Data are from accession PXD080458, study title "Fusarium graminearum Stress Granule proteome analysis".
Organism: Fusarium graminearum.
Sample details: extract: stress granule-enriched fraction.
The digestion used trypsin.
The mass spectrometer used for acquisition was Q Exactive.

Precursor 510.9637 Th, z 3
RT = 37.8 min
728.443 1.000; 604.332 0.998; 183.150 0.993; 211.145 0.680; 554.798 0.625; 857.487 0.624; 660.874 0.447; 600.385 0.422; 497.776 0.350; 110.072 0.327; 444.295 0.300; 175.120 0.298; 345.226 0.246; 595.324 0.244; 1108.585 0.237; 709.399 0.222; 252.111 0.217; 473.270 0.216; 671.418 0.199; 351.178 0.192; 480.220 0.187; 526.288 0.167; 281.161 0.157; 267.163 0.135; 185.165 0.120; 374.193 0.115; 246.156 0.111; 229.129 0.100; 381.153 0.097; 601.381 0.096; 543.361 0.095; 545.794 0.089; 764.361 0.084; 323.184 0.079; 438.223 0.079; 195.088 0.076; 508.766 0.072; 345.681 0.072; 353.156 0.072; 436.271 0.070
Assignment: LPLVGGHEGAGVVVAR
Match confidence: almost certain, 99%
Monoisotopic mass: 1529.8678 Da
Error: +1.0 ppm
Matched intensity: 88%
Bond coverage: 15 of 15
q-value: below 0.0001
Source protein: alcohol dehydrogenase (FUG_LOCUS474722, A0A2H3HJW1)
Residues: 64-79
Observed mass: 1529.869 Da
Order taken from the database: none
Peak assignments:
mz,ion
110.072,imm(H)
175.120,y_1
183.150,a_2
195.088,internal GH
211.145,b_2
229.129,y_2-NH3
246.156,y_2
252.111,internal GGH
345.226,y_3
351.178,internal VGGH
381.153,internal GGHE
444.295,y_4
473.270,y_15³⁺
497.776,y_10²⁺
526.288,y_11²⁺
543.361,y_5
545.794,y_12-H2O²⁺
554.798,y_12²⁺
595.324,y_13-H2O²⁺
600.385,y_6
604.332,y_13²⁺
660.874,y_14²⁺
671.418,y_7
709.399,y_15²⁺
728.443,y_8
857.487,y_9
1108.585,y_12